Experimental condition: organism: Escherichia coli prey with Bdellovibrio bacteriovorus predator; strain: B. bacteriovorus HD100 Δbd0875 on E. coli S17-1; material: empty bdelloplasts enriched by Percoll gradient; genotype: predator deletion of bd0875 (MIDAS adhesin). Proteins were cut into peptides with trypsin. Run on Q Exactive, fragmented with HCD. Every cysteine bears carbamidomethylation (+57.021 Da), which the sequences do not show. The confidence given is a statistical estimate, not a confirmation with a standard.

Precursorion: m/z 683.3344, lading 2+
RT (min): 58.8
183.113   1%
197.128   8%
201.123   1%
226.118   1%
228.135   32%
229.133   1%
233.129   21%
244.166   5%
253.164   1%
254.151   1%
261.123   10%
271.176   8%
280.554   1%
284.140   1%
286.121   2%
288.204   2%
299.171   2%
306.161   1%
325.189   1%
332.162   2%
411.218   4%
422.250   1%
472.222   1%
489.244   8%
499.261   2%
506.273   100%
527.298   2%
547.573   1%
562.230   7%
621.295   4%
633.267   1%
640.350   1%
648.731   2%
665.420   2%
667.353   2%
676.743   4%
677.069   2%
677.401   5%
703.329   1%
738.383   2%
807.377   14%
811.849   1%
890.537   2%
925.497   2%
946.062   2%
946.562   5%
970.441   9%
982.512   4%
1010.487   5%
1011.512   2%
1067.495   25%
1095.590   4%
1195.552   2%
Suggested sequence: GLGAPYWDPYAR (confidence 99%)
Modifications: none
Precursor error: +2.1 ppm
Bonds covered: 7 of 11
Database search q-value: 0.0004
Cleavage: one end was not made by the enzyme
Order taken from the database: G1-L2, P9-R12
Labelled peaks:
- int GAP, 226.12
- b3, 228.14
- y2-NH3, 229.13
- int PY-CO, 233.13
- int PY, 261.12
- a4, 271.18
- b4, 299.17
- int APY, 332.16
- y4-NH3, 489.24
- y4, 506.27
- int PYWD, 562.23
- y5, 621.30
- y6, 807.38
- y7, 970.44
- y8, 1067.50
- y10, 1195.55